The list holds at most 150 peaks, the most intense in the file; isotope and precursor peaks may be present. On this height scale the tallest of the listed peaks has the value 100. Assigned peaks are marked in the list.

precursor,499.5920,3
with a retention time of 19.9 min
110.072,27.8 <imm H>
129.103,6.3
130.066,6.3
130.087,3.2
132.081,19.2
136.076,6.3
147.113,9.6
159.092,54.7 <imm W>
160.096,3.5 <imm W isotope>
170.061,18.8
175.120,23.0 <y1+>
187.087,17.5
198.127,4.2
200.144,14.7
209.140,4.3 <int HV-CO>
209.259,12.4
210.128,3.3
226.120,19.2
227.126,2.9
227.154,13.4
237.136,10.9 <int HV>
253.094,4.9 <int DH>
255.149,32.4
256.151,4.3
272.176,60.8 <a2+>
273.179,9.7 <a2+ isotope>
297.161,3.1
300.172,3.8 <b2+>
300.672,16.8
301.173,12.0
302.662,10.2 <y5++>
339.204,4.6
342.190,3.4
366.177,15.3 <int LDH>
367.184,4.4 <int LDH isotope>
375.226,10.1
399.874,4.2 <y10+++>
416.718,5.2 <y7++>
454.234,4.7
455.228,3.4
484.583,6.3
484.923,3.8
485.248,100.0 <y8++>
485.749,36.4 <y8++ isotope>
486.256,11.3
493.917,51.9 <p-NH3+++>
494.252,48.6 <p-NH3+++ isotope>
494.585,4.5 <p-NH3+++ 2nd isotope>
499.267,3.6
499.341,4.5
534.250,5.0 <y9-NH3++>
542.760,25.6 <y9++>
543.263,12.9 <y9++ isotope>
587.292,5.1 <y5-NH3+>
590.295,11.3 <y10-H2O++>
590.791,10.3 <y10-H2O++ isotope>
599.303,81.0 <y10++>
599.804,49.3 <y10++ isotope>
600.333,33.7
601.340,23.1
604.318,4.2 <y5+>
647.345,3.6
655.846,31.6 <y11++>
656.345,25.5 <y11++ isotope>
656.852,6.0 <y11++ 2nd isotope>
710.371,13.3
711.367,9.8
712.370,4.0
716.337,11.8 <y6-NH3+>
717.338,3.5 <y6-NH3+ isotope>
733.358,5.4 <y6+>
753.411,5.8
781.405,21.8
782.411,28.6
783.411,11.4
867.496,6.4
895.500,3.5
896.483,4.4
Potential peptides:
1) WILDHVEGSRER (0.99)
Calculated mass: 1495.7532 Da; Error: +0.7 ppm; Neutral mass: 1495.754 Da

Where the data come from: Digested with trypsin. Tandem mass spectra were obtained on Q Exactive by means of HCD fragmentation.